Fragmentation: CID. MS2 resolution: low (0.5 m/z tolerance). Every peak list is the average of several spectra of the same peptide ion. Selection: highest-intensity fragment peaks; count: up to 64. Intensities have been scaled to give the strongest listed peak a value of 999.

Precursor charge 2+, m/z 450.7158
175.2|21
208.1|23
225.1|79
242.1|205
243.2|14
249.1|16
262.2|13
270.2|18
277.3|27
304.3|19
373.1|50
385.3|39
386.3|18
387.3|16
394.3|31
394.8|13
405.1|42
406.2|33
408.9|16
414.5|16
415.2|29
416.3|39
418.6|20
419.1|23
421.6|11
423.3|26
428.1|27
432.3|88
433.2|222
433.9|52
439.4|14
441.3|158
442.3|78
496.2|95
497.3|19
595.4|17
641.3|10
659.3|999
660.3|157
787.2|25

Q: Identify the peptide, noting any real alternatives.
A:
  IQYSM(ox)SR (prob. 0.99)

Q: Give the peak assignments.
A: y1 = 175.2 | b2-NH3 = 225.1 | b2 = 242.1 | y6^2+ = 394.3 | b3 = 405.1 | y4 = 496.2 | y4 iso1 = 497.3 | y5 = 659.3 | y5 iso1 = 660.3 | y6 = 787.2

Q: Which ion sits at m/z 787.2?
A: m/z 787.2 is identified as y6, representing the last 6 residues (QYSMSR), charge 1+.

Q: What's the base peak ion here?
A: The peak at m/z 659.3 belongs to y5, i.e. the last 5 residues (YSMSR), charge 1+.

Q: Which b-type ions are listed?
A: b2 and b3.